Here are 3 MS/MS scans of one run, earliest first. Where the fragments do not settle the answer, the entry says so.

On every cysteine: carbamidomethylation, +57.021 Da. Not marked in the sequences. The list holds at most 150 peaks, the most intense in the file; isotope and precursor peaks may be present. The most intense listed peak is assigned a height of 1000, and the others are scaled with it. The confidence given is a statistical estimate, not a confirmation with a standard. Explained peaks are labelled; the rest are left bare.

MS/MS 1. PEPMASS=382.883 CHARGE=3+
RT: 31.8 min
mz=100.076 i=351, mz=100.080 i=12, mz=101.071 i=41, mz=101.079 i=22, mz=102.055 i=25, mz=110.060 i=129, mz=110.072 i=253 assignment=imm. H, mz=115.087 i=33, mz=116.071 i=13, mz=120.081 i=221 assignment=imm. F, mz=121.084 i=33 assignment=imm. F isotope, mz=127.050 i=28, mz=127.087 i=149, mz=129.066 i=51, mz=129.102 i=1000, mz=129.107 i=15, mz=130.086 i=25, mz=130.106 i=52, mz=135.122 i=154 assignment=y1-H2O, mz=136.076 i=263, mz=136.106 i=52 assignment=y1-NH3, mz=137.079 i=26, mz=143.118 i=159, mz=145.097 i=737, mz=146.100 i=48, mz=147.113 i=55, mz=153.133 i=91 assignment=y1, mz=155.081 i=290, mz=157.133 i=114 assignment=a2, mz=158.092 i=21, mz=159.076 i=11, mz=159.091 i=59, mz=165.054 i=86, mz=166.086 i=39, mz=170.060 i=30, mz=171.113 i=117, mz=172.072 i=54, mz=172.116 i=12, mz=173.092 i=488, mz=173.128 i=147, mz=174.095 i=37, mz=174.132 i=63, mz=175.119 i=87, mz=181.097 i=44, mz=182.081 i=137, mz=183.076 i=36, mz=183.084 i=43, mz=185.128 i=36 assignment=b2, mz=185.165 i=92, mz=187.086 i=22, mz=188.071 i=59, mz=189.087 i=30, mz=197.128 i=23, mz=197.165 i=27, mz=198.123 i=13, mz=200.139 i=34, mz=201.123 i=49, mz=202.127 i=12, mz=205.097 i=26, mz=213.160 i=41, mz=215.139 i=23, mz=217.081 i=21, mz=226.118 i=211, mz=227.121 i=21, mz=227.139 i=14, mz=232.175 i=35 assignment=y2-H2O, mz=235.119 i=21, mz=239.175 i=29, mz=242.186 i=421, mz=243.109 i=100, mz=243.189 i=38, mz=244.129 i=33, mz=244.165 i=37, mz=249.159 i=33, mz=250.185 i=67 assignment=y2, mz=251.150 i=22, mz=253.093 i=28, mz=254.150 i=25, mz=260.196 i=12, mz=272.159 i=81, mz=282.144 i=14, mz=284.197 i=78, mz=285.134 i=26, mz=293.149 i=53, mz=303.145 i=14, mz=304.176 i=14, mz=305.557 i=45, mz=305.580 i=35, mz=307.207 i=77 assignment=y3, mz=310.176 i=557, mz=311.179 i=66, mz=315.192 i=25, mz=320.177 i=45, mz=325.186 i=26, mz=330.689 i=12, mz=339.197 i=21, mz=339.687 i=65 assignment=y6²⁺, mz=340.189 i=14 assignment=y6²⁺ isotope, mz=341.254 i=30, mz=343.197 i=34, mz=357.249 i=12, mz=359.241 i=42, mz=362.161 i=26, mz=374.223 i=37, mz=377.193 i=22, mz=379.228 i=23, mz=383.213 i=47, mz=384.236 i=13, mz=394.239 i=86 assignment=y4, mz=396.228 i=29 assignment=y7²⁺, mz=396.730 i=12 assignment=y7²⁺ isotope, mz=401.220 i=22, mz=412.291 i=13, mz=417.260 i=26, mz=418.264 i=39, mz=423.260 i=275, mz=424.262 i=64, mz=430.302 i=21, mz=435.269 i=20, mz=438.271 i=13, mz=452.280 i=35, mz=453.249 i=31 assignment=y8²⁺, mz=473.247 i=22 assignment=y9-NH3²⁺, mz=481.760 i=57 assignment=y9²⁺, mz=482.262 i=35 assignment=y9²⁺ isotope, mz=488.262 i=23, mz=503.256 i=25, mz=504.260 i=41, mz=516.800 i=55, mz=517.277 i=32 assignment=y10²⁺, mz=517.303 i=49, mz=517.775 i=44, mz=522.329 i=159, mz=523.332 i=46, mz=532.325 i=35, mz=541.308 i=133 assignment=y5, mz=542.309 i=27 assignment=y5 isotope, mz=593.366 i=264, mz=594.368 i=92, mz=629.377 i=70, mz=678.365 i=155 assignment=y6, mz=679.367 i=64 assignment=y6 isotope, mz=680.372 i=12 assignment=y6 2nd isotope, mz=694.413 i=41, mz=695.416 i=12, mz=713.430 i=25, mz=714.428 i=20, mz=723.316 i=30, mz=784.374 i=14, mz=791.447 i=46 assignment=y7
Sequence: LAGNLHFSGPK[Label:13C(6)] (confidence 0.99)
Matched intensity: 17% | Protein: AHNAK nucleoprotein (Ahnak, E9Q616) | Location: 5386-5396 | Order not fixed by the main ion series: none

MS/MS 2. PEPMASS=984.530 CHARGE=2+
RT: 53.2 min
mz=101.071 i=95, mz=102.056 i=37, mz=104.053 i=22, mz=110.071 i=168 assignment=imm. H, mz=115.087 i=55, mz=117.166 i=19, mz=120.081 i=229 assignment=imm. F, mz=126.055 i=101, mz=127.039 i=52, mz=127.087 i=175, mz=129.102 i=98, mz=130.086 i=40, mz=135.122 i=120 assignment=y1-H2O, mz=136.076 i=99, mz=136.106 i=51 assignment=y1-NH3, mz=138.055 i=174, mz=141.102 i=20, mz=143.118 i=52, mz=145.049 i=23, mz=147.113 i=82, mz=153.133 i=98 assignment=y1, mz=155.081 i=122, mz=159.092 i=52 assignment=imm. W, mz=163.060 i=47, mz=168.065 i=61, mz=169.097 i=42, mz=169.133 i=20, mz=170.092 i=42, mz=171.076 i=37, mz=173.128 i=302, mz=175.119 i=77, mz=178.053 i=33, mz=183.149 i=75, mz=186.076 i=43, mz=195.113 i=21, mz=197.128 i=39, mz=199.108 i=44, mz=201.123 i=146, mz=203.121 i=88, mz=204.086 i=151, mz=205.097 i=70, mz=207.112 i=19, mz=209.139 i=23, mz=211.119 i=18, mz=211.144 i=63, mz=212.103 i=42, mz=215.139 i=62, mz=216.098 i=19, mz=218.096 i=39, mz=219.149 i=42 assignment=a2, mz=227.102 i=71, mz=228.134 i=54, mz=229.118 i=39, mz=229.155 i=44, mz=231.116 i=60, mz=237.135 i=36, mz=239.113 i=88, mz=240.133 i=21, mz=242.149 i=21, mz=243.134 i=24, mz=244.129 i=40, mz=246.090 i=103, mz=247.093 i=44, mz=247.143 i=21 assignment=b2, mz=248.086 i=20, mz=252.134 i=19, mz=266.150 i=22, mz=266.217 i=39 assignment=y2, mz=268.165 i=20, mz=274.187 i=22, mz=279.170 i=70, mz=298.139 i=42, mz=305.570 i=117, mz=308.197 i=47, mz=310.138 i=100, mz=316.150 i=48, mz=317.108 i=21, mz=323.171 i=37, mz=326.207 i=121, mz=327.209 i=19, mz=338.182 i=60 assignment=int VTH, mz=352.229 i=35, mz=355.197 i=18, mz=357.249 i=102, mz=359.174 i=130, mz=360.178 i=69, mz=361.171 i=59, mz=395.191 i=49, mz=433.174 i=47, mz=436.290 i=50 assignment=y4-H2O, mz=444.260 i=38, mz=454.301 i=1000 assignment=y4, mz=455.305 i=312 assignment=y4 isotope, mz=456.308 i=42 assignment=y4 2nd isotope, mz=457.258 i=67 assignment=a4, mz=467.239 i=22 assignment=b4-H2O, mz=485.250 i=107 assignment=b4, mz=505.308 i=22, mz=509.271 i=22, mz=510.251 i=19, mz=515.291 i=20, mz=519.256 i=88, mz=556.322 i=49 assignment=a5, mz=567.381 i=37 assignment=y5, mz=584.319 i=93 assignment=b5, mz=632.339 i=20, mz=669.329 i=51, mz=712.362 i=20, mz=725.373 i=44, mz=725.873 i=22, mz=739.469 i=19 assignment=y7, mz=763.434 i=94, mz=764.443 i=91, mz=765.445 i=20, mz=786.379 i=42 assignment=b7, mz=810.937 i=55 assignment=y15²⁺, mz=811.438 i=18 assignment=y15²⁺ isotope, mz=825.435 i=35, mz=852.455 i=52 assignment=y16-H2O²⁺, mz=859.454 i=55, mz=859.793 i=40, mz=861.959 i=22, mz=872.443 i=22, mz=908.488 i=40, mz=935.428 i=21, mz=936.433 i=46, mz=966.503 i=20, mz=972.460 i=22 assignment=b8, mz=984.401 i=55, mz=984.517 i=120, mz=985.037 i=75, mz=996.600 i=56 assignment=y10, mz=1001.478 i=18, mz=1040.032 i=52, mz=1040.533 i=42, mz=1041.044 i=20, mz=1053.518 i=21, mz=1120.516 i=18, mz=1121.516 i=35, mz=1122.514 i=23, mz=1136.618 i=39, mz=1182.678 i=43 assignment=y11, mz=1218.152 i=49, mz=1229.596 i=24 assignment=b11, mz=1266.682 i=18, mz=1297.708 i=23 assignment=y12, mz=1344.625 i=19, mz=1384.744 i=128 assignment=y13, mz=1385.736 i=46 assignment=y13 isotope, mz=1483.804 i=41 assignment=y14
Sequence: FVTHVSDWGSLATISTIK[Label:13C(6)] (confidence 0.99)
Matched intensity: 34% | Protein: Protein CREG1 (Creg1, O88668) | Location: 61-78 | Order not fixed by the main ion series: F1-V2, G9-L11, A12-T13, S15-T16

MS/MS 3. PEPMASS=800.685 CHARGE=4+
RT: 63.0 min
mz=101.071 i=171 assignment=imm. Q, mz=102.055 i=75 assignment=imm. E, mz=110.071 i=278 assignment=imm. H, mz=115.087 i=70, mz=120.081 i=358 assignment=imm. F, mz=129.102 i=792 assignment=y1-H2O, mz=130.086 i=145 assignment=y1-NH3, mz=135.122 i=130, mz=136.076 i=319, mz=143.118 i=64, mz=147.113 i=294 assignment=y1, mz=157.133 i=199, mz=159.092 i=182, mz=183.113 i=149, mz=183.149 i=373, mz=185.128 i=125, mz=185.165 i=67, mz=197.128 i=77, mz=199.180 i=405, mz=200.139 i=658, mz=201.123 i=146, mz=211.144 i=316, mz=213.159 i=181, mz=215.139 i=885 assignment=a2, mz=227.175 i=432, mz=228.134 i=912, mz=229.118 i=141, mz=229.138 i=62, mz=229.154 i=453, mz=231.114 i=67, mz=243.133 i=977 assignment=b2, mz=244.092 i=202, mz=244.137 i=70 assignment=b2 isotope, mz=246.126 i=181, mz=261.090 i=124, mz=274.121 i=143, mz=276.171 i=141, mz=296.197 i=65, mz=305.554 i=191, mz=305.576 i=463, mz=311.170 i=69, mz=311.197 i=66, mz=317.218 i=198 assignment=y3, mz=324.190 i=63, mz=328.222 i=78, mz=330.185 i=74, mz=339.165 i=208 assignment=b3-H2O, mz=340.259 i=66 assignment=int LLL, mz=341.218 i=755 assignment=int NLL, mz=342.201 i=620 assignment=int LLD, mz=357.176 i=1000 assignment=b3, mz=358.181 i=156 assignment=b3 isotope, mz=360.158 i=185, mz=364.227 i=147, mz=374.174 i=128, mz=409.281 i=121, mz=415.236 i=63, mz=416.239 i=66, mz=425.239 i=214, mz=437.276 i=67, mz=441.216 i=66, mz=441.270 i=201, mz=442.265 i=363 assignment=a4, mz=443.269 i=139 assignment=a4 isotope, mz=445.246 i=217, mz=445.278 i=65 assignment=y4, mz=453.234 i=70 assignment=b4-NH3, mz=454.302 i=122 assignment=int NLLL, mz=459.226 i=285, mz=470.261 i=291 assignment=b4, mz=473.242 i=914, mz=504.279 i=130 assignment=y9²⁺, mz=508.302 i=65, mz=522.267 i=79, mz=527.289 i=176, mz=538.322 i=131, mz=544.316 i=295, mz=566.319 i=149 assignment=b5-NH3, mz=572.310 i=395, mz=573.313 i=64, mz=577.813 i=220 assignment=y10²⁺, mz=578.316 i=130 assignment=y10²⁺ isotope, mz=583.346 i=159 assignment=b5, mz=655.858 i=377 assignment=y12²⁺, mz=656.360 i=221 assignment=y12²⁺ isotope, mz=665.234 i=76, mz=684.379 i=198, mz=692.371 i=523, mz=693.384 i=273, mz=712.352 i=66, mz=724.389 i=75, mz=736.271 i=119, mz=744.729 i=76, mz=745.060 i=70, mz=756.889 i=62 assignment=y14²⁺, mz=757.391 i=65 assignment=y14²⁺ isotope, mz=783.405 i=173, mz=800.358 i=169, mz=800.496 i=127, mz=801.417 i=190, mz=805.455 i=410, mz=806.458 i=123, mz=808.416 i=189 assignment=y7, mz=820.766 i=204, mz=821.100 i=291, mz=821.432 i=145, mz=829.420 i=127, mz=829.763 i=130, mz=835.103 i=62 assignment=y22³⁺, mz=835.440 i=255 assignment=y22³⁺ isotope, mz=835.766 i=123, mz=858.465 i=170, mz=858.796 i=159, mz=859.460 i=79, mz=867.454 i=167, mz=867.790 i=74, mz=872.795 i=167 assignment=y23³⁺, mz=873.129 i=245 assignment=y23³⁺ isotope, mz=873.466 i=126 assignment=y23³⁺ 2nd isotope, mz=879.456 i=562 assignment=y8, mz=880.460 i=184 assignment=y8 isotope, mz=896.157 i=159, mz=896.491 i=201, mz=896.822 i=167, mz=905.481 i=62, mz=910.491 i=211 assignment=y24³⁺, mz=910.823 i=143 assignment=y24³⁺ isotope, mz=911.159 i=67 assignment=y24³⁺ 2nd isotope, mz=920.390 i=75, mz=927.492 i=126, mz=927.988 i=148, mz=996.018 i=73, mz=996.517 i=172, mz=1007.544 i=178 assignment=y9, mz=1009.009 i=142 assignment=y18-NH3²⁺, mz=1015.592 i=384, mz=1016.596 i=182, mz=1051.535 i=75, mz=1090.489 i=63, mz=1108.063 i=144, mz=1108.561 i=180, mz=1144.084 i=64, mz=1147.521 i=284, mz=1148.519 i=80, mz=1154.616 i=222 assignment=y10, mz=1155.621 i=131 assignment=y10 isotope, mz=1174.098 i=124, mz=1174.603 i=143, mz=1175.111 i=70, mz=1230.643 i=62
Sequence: LENLLLLDLQHN[Deamidated]RLSDGVFKADTFQGLK selected as M+1 (confidence 0.65); or LENLLLLDLQ[Deamidated]HNRLSDGVFKADTFQGLK selected as M+1 (confidence 0.20); or LENLLLLDLQHNRLSDGVFKADTFQGLK selected as M+2 (confidence 0.05)
A deamidated peptide is hard to tell from a heavier isotope of the unmodified one.
Protein: Prolargin (Prelp, Q9JK53) | Location: 190-217

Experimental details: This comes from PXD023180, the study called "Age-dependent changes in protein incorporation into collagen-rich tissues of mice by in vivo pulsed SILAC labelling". Species of origin: Mus musculus. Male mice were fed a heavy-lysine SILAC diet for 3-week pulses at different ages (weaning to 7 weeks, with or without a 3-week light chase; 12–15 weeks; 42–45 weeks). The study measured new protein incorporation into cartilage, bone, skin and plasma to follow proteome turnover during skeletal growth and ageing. Recorded for this sample: treatment: pulsed SILAC heavy lysine diet. The peptides come from proteins digested with trypsin. These are HCD spectra.